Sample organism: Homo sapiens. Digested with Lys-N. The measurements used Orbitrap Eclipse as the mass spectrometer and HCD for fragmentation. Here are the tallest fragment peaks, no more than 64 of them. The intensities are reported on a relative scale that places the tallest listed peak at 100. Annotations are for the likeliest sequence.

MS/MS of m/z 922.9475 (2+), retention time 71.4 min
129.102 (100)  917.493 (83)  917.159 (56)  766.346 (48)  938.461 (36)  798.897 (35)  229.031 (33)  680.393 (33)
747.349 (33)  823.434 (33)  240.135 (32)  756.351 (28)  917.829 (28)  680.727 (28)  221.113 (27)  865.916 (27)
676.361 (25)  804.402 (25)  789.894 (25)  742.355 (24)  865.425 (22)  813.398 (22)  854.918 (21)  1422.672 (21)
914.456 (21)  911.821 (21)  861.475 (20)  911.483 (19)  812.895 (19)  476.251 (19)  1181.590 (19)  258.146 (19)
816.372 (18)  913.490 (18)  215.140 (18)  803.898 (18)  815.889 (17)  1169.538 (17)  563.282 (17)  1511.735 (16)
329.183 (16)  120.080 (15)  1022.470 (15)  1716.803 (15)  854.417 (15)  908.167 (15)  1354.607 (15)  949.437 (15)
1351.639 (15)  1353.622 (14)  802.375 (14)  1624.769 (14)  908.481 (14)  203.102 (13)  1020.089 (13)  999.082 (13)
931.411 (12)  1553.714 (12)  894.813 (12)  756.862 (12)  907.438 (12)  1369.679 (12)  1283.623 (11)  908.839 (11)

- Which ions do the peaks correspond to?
  938.46 b8 | 747.35 b14-H2O^2 | 823.43 b7 | 240.14 b2-H2O | 756.35 b14^2 | 221.11 y2 | 676.36 b6 | 804.40 b15-H2O^2 iso1 | 813.40 b15^2 iso1 | 854.92 b16-NH3^2 | 812.90 b15^2 | 476.25 b4 | 1181.59 b10 | 258.15 b2 | 803.90 b15-H2O^2 | 1169.54 y11 | 563.28 b5 | 329.18 b3 | 120.08 immonium F | 1022.47 y10 | 1716.80 y16 | 854.42 b16-H2O^2 | 1351.64 y13-H2O | 1353.62 b12 | 1624.77 b15 | 203.10 y2-H2O | 907.44 y9

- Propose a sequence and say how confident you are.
  1. KEAFSLFDKDGDGTITT (confidence 99%)